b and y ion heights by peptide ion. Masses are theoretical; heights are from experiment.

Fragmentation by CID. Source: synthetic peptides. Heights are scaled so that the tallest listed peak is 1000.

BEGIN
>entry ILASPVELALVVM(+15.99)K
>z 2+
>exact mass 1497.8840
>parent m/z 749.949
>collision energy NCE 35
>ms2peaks
227.175 / 92 <b2>; 294.148 / 74 <y2>;
298.213 / 59 <b3>; 385.245 / 143 <b4>;
393.217 / 249 <y3>; 395.249 / 3 <y7 2+>;
482.297 / 13 <b5>; 492.285 / 273 <y4>;
509.304 / 3 <y9 2+>; 557.831 / 262 <y10 2+>;
581.366 / 32 <b6>; 601.347 / 187 <y11 2+>;
605.369 / 182 <y5>; 636.865 / 92 <y12 2+>;
676.406 / 208 <y6>; 693.407 / 70 <y13 2+>;
710.408 / 61 <b7>; 789.490 / 117 <y7>;
823.492 / 73 <b8>; 894.529 / 102 <b9>;
918.533 / 136 <y8>; 1007.614 / 134 <b10>;
1017.601 / 54 <y9>; 1106.682 / 156 <b11>;
1114.654 / 1000 <y10>; 1201.686 / 281 <y11>;
1205.750 / 38 <b12>; 1272.723 / 447 <y12>;
1352.786 / 27 <b13>; 1385.807 / 6 <y13>
END

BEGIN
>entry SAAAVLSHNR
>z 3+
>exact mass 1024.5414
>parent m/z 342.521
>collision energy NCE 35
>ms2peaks
145.085 / 1 <y2 2+>; 159.076 / 118 <b2>;
175.119 / 5 <y1>; 213.614 / 3 <y3 2+>;
230.114 / 19 <b3>; 257.130 / 6 <y4 2+>;
289.162 / 3 <y2>; 301.151 / 8 <b4>;
313.672 / 19 <y5 2+>; 363.206 / 50 <y6 2+>;
369.201 / 2 <b8 2+>; 398.725 / 124 <y7 2+>;
400.219 / 5 <b5>; 426.221 / 5 <y3>;
426.222 / 5 <b9 2+>; 434.243 / 1000 <y8 2+>;
469.762 / 31 <y9 2+>; 513.253 / 10 <y4>;
513.303 / 10 <b6>; 600.335 / 1 <b7>;
626.337 / 6 <y5>; 725.405 / 1 <y6>;
737.394 / 1 <b8>; 796.442 / 1 <y7>
END

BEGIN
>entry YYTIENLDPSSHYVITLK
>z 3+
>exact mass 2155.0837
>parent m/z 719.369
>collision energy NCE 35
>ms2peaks
260.197 / 4 <y2>; 287.202 / 2 <y5 2+>;
327.134 / 82 <b2>; 361.245 / 6 <y3>;
368.734 / 2 <y6 2+>; 428.182 / 47 <b3>;
474.329 / 39 <y4>; 480.779 / 10 <y8 2+>;
524.295 / 18 <y9 2+>; 541.266 / 17 <b4>;
572.822 / 638 <y10 2+>; 630.335 / 104 <y11 2+>;
670.308 / 43 <b5>; 686.877 / 83 <y12 2+>;
710.823 / 77 <b12 2+>; 736.460 / 26 <y6>;
743.899 / 166 <y13 2+>; 784.351 / 8 <b6>;
792.354 / 9 <b13 2+>; 808.420 / 236 <y14 2+>;
864.962 / 230 <y15 2+>; 873.519 / 9 <y7>;
897.435 / 20 <b7>; 898.430 / 9 <b15 2+>;
915.486 / 1000 <y16 2+>; 948.954 / 27 <b16 2+>;
960.551 / 5 <y8>; 997.017 / 56 <y17 2+>;
1005.496 / 17 <b17 2+>; 1012.462 / 74 <b8>;
1047.583 / 6 <y9>; 1109.515 / 22 <b9>;
1144.636 / 27 <y10>; 1196.547 / 1 <b10>;
1259.663 / 3 <y11>
END

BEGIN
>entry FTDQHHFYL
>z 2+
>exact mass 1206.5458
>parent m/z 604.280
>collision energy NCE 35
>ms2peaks
249.123 / 35 <b2>; 290.150 / 1 <y4 2+>;
295.165 / 140 <y2>; 315.138 / 2 <b5 2+>;
364.150 / 16 <b3>; 383.667 / 11 <b6 2+>;
422.709 / 11 <y6 2+>; 442.234 / 23 <y3>;
457.201 / 199 <b7 2+>; 480.222 / 97 <y7 2+>;
492.209 / 18 <b4>; 530.746 / 105 <y8 2+>;
538.733 / 1000 <b8 2+>; 579.293 / 49 <y4>;
629.268 / 33 <b5>; 716.352 / 54 <y5>;
766.327 / 127 <b6>; 844.410 / 37 <y6>;
913.395 / 239 <b7>; 959.437 / 96 <y7>;
1060.485 / 11 <y8>; 1076.458 / 16 <b8>
END

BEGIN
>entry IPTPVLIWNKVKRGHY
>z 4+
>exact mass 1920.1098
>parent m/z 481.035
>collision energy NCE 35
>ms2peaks
160.074 / 1 <y2 2+>; 178.092 / 1 <y4 3+>;
182.081 / 21 <y1>; 211.144 / 26 <b2>;
220.791 / 1 <y5 3+>; 266.635 / 1 <y4 2+>;
296.512 / 2 <y7 3+>; 312.192 / 5 <b3>;
319.140 / 1 <y2>; 330.682 / 1 <y5 2+>;
334.526 / 4 <y8 3+>; 376.162 / 3 <y3>;
380.217 / 5 <y6 2+>; 396.553 / 15 <y9 3+>;
409.245 / 6 <b4>; 434.247 / 22 <y10 3+>;
444.264 / 8 <y7 2+>; 463.959 / 16 <b12 3+>;
471.942 / 53 <y11 3+>; 501.286 / 15 <y8 2+>;
504.965 / 15 <y12 3+>; 508.313 / 19 <b5>;
535.000 / 3 <b14 3+>; 537.316 / 238 <y13 3+>;
570.998 / 267 <y14 3+>; 580.686 / 20 <b15 3+>;
594.325 / 99 <y9 2+>; 603.349 / 1000 <y15 3+>;
621.397 / 56 <b6>; 631.387 / 10 <b11 2+>;
650.867 / 35 <y10 2+>; 660.358 / 2 <y5>;
695.434 / 1 <b12 2+>; 707.409 / 30 <y11 2+>;
734.481 / 5 <b7>; 756.944 / 5 <y12 2+>;
759.426 / 2 <y6>; 773.485 / 1 <b13 2+>;
805.470 / 206 <y13 2+>; 855.994 / 7 <y14 2+>;
870.525 / 1 <b15 2+>; 887.521 / 1 <y7>;
904.520 / 1 <y15 2+>; 1001.564 / 1 <y8>
END

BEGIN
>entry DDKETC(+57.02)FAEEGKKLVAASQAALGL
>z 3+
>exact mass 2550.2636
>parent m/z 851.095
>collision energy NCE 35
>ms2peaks
295.127 / 14 <b5 2+>; 302.207 / 45 <y3>;
359.156 / 37 <b3>; 373.245 / 47 <y4>;
375.142 / 10 <b6 2+>; 444.282 / 26 <y5>;
448.676 / 23 <b7 2+>; 484.195 / 22 <b8 2+>;
488.199 / 80 <b4>; 548.716 / 39 <b9 2+>;
571.351 / 47 <y12 2+>; 572.340 / 41 <y6>;
589.246 / 63 <b5>; 613.237 / 114 <b10 2+>;
635.398 / 94 <y13 2+>; 641.748 / 112 <b11 2+>;
659.372 / 73 <y7>; 705.796 / 53 <b12 2+>;
728.430 / 128 <y15 2+>; 730.409 / 82 <y8>;
749.277 / 235 <b6>; 769.843 / 173 <b13 2+>;
792.951 / 141 <y16 2+>; 801.446 / 348 <y9>;
826.385 / 227 <b14 2+>; 828.470 / 136 <y17 2+>;
875.919 / 404 <b15 2+>; 896.345 / 90 <b7>;
900.515 / 82 <y10>; 902.004 / 125 <y18 2+>;
911.438 / 289 <b16 2+>; 946.957 / 387 <b17 2+>;
967.383 / 74 <b8>; 990.473 / 128 <b18 2+>;
1013.599 / 83 <y11>; 1032.543 / 215 <y20 2+>;
1054.502 / 211 <b19 2+>; 1090.020 / 126 <b20 2+>;
1096.425 / 118 <b9>; 1097.065 / 288 <y21 2+>;
1125.539 / 1000 <b21 2+>; 1141.694 / 41 <y12>;
1161.112 / 57 <y22 2+>; 1182.081 / 194 <b22 2+>;
1210.592 / 145 <b23 2+>; 1218.626 / 27 <y23 2+>;
1225.468 / 70 <b10>; 1269.789 / 21 <y13>;
1282.489 / 29 <b11>; 1326.810 / 30 <y14>;
1410.584 / 27 <b12>; 1455.853 / 12 <y15>;
1750.832 / 2 <b15>; 1821.869 / 5 <b16>
END

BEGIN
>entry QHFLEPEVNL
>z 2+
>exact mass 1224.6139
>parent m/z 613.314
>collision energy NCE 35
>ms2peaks
246.145 / 258 <y2>; 266.125 / 21 <b2>;
328.164 / 34 <b5 2+>; 345.213 / 68 <y3>;
376.690 / 7 <b6 2+>; 413.193 / 26 <b3>;
441.211 / 60 <b7 2+>; 474.256 / 17 <y4>;
490.745 / 371 <b8 2+>; 526.277 / 133 <b4>;
547.767 / 990 <b9 2+>; 549.285 / 34 <y9 2+>;
571.309 / 1000 <y5>; 655.320 / 863 <b5>;
700.351 / 69 <y6>; 752.373 / 9 <b6>;
813.435 / 11 <y7>; 881.415 / 169 <b7>;
960.504 / 20 <y8>; 980.484 / 852 <b8>;
1094.526 / 49 <b9>; 1097.563 / 2 <y9>
END